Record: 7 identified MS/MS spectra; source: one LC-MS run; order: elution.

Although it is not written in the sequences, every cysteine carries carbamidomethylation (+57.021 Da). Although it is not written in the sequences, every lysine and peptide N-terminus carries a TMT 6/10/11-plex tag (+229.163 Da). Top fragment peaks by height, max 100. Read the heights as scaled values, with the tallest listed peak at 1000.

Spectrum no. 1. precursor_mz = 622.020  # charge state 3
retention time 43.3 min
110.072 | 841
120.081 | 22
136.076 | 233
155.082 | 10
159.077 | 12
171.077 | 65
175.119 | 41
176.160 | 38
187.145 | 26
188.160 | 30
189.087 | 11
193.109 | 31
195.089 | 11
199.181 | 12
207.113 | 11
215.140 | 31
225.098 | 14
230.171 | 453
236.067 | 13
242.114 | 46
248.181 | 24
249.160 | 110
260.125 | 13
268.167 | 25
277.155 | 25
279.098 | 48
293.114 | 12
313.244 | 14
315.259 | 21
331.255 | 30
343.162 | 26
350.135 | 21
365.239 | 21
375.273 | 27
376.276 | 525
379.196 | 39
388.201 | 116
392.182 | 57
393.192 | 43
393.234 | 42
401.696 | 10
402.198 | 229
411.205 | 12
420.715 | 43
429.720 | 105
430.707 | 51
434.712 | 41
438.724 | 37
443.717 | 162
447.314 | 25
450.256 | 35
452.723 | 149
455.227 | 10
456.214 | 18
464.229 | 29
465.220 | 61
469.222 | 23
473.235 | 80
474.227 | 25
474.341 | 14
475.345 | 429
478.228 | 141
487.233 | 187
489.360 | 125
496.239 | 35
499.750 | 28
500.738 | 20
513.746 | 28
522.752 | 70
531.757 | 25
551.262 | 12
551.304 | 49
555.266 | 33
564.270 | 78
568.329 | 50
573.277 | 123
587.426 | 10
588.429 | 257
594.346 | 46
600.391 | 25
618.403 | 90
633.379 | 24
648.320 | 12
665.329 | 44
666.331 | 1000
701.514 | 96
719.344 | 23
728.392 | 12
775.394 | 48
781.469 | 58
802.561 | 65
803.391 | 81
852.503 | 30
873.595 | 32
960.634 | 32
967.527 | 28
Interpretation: YGTDHTSATLIVK
Probability: 0.90
Chemical formula: C78[13C]8H140N18[15N]2O25; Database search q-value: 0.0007; Neutral mass: 1863.038 Da
Peak annotations: {"imm(H)": 110.07, "imm(Y)": 136.08, "internal GT": 159.08, "internal TS-H2O": 171.08, "internal TL-CO": 187.15, "internal TS": 189.09, "internal TL": 215.14, "tag ion": 230.17, "internal TSA-H2O": 242.11, "internal TSA": 260.13, "a1": 365.24, "y1": 376.28, "b5-H2O++": 393.19, "b1": 393.23, "b5++": 402.20, "b6-H2O++": 443.72, "b2": 450.26, "b6++": 452.72, "y2": 475.35, "b7-H2O++": 487.23, "b7++": 496.24, "b8-H2O++": 522.75, "b8++": 531.76, "b3": 551.30, "b9-H2O++": 573.28, "y3": 588.43, "b4-H2O": 648.32, "b4": 666.33, "y4": 701.51, "a5": 775.39, "y5": 802.56, "b5": 803.39, "y6": 873.60, "y7": 960.63}

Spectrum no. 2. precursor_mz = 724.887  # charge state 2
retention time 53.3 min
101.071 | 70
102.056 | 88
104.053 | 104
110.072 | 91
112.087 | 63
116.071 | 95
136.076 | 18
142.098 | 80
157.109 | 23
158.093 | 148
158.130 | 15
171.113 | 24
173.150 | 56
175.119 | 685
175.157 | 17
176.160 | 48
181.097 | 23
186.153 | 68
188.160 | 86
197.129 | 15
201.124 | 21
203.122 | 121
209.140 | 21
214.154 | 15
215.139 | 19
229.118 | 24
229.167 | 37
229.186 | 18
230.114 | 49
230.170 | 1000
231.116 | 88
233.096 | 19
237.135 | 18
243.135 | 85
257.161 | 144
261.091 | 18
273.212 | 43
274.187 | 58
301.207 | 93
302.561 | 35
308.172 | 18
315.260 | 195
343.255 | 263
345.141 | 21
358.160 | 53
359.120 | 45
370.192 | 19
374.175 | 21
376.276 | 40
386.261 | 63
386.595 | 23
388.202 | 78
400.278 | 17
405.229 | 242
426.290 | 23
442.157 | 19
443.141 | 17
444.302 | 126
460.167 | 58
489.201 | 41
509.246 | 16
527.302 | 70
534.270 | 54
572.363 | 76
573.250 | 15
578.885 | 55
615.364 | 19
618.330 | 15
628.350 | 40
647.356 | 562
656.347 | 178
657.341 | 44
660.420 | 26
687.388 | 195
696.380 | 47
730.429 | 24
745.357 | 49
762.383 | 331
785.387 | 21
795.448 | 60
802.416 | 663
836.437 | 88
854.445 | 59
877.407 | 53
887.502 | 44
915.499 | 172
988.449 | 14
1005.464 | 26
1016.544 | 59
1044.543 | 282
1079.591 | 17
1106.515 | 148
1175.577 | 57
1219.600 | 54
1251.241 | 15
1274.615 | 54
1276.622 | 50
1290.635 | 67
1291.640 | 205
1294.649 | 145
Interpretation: LTQDDLEMVR
Probability: 0.99
Chemical formula: C58[13C]4H106N15[15N]O21S; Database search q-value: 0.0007; Neutral mass: 1447.759 Da
Peak annotations: {"imm(Q)": 101.07, "imm(E)": 102.06, "imm(M)": 104.05, "imm(R-NH3)": 112.09, "y1-H2O": 157.11, "y1-NH3": 158.09, "y1": 175.12, "internal DL-CO": 201.12, "internal MV-CO": 203.12, "internal LE-CO": 215.14, "internal DL": 229.12, "internal TQ": 230.11, "tag ion": 230.17, "internal MV": 231.12, "internal EM-CO": 233.10, "internal LE": 243.14, "y2-NH3": 257.16, "internal EM": 261.09, "y2": 274.19, "a1": 315.26, "b1": 343.26, "internal TQD": 345.14, "internal DLE": 358.16, "internal QDD": 359.12, "internal LEM": 374.18, "y3-NH3": 388.20, "y3": 405.23, "b2-H2O": 426.29, "b2": 444.30, "internal TQDD": 460.17, "internal DLEM": 489.20, "y4": 534.27, "b3": 572.36, "y5": 647.36, "b4": 687.39, "y6-NH3": 745.36, "y6": 762.38, "b5-NH3": 785.39, "b5": 802.42, "y7": 877.41, "a6": 887.50, "b6": 915.50, "y8-NH3": 988.45, "y8": 1005.46, "a7": 1016.54, "b7": 1044.54, "y9": 1106.52, "b8": 1175.58}

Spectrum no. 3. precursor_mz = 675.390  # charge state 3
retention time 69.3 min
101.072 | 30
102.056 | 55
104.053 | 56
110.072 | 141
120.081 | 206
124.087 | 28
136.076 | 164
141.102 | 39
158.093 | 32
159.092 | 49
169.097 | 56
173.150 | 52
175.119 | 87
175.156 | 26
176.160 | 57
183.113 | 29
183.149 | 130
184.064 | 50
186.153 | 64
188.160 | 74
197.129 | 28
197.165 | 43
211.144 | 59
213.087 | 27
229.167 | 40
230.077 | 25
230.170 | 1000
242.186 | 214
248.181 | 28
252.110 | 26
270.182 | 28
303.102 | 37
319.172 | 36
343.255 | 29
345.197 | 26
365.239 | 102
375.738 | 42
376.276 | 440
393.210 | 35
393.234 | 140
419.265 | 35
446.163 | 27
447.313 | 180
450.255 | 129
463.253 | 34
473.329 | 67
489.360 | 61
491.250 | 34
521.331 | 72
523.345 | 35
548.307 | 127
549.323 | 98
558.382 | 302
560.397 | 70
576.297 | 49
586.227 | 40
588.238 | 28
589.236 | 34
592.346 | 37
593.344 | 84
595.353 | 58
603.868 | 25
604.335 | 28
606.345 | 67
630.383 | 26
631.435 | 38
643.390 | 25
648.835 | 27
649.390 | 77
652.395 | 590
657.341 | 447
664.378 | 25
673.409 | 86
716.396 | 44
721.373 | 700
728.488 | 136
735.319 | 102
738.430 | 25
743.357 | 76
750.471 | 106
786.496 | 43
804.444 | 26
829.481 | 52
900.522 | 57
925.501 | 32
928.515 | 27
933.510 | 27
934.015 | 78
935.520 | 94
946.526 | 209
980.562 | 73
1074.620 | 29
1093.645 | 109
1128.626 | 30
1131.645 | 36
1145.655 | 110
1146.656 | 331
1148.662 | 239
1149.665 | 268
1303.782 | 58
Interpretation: YGVGDPILTEPAIAK with a sodium ion in place of a proton (+21.982 Da); the site is not settled
Probability: 0.90
Neutral mass: 2023.148 Da
Peak annotations: {"imm(Y)": 136.08, "tag ion": 230.17, "a1": 365.24, "y1": 376.28, "b1": 393.23, "y2": 447.31, "b2": 450.26, "a3": 521.33, "b3": 549.32, "y3": 560.40, "internal PILTE(na)": 576.30, "y9-NH3++": 595.35, "y9++": 603.87, "b4": 606.35, "y4": 631.44, "y10-H2O++": 643.39, "y10++": 652.40, "b5": 721.37, "y5": 728.49, "y7": 980.56, "y8": 1093.65, "y10": 1303.78}

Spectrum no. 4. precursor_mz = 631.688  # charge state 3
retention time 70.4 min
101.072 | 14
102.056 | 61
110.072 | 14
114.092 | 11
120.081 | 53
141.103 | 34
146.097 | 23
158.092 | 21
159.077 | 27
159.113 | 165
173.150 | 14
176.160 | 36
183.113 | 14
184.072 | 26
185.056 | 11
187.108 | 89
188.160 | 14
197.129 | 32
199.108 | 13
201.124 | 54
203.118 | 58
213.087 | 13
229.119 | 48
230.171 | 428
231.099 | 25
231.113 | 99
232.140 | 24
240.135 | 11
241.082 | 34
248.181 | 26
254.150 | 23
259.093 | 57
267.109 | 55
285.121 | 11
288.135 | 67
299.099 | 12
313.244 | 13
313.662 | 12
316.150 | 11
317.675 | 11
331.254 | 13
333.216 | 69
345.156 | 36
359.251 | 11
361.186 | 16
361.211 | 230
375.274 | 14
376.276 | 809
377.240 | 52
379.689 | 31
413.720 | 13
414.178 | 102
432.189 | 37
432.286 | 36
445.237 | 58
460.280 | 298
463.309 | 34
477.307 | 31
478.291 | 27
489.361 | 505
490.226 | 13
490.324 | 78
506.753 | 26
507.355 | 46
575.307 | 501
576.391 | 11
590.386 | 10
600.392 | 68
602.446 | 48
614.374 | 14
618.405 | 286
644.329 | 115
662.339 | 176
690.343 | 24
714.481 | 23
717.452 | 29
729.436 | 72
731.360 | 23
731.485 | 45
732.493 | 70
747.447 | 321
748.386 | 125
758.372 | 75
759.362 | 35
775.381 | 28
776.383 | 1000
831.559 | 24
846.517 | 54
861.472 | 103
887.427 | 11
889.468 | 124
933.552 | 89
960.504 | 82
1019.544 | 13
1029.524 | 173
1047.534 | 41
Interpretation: MVN(deam)SNLASVEELK
Probability: 0.99
Chemical formula: C76[13C]8H143N17[15N]2O27S; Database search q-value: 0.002; Neutral mass: 1892.042 Da
Peak annotations: {"imm(E)": 102.06, "internal AS": 159.08, "internal SV-CO": 159.11, "internal SV": 187.11, "internal VE-CO": 201.12, "internal VE": 229.12, "tag ion": 230.17, "internal EE-CO": 231.10, "internal EE-H2O": 241.08, "internal EE": 259.09, "internal SVE": 316.15, "a1": 333.22, "y1-NH3": 359.25, "b1": 361.21, "y1": 376.28, "a2": 432.29, "b2": 460.28, "y2": 489.36, "b3": 575.31, "y3-H2O": 600.39, "y3": 618.41, "b4-H2O": 644.33, "b4": 662.34, "y4-H2O": 729.44, "y4": 747.45, "a5": 748.39, "b5-H2O": 758.37, "b5-NH3": 759.36, "b5": 776.38, "y5": 846.52, "a6": 861.47, "b6": 889.47, "y6": 933.55, "b7": 960.50, "a8": 1019.54, "b8-H2O": 1029.52, "b8": 1047.53}

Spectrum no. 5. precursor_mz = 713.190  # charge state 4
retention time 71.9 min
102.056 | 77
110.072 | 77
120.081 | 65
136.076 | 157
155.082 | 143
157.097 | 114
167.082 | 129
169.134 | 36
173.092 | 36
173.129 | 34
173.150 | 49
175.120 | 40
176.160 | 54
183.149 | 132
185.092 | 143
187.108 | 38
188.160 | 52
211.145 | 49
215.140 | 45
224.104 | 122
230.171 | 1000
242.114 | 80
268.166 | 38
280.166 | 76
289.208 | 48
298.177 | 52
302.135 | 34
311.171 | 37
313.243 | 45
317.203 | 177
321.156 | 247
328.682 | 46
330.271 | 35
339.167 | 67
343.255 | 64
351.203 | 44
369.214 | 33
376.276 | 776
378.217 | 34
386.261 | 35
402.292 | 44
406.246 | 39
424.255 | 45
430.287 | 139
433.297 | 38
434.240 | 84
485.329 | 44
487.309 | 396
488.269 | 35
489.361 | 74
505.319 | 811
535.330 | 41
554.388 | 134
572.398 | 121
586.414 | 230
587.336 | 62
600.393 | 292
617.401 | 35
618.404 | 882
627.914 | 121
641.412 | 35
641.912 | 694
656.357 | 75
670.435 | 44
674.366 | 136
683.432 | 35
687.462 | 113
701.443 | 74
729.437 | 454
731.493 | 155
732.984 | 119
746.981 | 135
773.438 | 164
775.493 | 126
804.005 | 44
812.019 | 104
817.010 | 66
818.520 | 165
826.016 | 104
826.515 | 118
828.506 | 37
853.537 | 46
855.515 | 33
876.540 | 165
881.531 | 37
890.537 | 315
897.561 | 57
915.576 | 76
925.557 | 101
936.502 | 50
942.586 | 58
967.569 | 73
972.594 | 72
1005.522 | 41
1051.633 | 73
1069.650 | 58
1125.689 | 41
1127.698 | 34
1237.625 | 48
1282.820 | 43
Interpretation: SLGIEPVKPIGTEPGPSILEK isolated at M+1
Probability: 0.90
Chemical formula: C122[13C]12H225N26[15N]3O37; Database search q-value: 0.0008; Neutral mass: 2848.731 Da (M+1 peak)
Peak annotations: {"imm(E)": 102.06, "internal PG": 155.08, "internal PS-CO": 157.10, "internal PS-H2O": 167.08, "internal PI-CO": 183.15, "internal PS": 185.09, "internal PI": 211.15, "internal GPS-H2O": 224.10, "tag ion": 230.17, "internal GPS": 242.11, "internal PIG": 268.17, "internal PSI-H2O": 280.17, "a1": 289.21, "internal PSI": 298.18, "b1": 317.20, "internal PGPS": 339.17, "internal PIGT": 369.21, "y1": 376.28, "a2": 402.29, "b2": 430.29, "b3": 487.31, "y2": 505.32, "y8++": 535.33, "internal PVK": 554.39, "a4": 572.40, "b4": 600.39, "y3": 618.40, "b8++": 641.91, "internal EPVK": 683.43, "a5": 701.44, "b5": 729.44, "y4": 731.49, "b10++": 746.98, "b11++": 775.49, "b12-H2O++": 817.01, "y5": 818.52, "b12++": 826.02, "b12++ 13C": 826.52, "b13-H2O++": 881.53, "b13++": 890.54, "y6-H2O": 897.56, "y6": 915.58, "b7": 925.56, "b15++": 967.57, "y7": 972.59, "y8-H2O": 1051.63, "y8": 1069.65, "b8": 1282.82}

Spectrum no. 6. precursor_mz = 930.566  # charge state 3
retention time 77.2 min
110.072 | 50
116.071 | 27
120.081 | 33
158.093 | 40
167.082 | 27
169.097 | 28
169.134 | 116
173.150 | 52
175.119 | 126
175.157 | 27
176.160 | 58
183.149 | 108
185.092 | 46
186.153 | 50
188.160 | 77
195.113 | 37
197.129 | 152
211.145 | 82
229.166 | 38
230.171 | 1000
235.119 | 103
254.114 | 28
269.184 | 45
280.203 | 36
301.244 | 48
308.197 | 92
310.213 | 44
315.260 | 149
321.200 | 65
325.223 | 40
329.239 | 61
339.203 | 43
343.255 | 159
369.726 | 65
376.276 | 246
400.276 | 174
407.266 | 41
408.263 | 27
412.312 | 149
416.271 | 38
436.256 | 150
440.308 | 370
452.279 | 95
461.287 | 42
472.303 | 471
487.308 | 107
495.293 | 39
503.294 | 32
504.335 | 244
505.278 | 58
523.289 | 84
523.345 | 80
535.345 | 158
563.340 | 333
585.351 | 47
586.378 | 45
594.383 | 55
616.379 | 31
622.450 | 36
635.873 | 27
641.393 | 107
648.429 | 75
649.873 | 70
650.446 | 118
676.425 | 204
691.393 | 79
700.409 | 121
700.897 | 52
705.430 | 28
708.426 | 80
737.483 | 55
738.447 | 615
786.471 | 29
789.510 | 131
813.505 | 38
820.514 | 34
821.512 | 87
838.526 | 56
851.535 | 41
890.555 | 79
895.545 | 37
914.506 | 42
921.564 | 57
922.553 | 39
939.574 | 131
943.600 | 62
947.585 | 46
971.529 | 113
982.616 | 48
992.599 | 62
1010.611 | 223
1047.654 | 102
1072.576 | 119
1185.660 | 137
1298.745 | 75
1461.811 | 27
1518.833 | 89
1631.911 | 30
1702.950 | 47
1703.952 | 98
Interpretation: PIPISTTAPPIQSPLPVIPHQK
Probability: 0.99
Chemical formula: C125[13C]8H219N29[15N]2O33; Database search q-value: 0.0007; Neutral mass: 2788.676 Da
Peak annotations: {"imm(H)": 110.07, "tag ion": 230.17, "internal PPI": 308.20, "internal LPV": 310.21, "y3++": 321.20, "internal PIQ": 339.20, "y4++": 369.73, "y1": 376.28, "internal PLPV": 407.27, "a2": 412.31, "internal PPIQ": 436.26, "b2": 440.31, "y2-NH3": 487.31, "y2": 504.34, "internal PPIQS": 523.29, "a4": 622.45, "y3": 641.39, "b4": 650.45, "b5": 737.48, "y4": 738.45, "b6-H2O": 820.51, "b6": 838.53, "y5": 851.54, "b7-H2O": 921.56, "b7": 939.57, "a8": 982.62, "b8-H2O": 992.60, "b8": 1010.61, "y7": 1047.65}

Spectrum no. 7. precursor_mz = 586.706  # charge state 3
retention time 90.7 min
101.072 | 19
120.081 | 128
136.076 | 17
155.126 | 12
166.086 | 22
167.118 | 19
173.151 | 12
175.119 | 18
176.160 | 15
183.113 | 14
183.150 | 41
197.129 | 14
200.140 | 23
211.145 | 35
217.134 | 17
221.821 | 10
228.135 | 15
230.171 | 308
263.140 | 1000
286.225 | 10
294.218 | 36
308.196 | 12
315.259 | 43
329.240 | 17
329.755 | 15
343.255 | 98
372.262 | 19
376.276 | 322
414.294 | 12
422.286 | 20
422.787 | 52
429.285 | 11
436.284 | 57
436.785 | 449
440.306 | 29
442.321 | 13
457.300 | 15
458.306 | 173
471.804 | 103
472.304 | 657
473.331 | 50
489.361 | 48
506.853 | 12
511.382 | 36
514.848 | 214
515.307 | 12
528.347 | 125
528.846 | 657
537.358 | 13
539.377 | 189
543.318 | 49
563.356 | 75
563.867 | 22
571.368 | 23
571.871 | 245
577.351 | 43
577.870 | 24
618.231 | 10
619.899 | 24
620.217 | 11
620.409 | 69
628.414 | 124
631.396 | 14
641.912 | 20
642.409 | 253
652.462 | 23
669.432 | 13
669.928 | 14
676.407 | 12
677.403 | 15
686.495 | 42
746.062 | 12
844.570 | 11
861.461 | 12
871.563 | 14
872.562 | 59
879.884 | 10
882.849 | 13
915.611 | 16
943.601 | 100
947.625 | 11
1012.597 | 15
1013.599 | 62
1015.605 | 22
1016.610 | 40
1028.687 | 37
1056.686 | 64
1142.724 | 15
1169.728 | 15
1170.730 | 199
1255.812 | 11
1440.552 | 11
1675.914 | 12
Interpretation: KVGEALNLVIPF
Probability: 0.99
Chemical formula: C78[13C]8H142N16[15N]2O20; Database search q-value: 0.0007; Neutral mass: 1757.096 Da
Peak annotations: {"imm(F)": 120.08, "y1": 166.09, "internal IP-CO": 183.15, "internal LN-CO": 200.14, "internal IP": 211.15, "internal LN": 228.14, "tag ion": 230.17, "y2": 263.14, "b1++": 294.22, "b3++": 372.26, "b4++": 436.79, "b5++": 472.30, "b6++": 528.85, "b7-NH3++": 577.35, "b8++": 642.41, "b2": 686.50, "a4": 844.57, "b4": 872.56, "a5": 915.61, "b5": 943.60, "a6": 1028.69, "b6": 1056.69, "b7": 1170.73}

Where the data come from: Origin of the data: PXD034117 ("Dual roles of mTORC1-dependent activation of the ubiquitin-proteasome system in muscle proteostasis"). The sample derives from Mus musculus. Experimental condition: material: skeletal muscle. Peptides were produced with trypsin as the protease. The peptides were measured on Q Exactive HF.